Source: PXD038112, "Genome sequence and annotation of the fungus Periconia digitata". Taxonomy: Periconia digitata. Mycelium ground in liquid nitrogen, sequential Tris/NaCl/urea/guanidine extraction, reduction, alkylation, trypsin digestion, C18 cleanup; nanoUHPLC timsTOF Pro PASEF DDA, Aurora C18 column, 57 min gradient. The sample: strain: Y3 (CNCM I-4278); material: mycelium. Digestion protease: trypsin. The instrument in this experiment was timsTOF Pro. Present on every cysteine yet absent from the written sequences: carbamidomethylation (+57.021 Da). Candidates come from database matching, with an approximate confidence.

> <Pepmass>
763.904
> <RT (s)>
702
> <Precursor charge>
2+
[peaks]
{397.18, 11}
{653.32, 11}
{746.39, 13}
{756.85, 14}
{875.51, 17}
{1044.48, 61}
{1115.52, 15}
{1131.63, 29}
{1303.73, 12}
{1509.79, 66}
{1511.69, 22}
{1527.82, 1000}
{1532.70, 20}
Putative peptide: HSTAPSAPAPAPAPVR (confidence 60%)
Measured neutral mass: 1525.793 Da
Annotation: [(875.51, "y9+"), (397.18, "b4+")]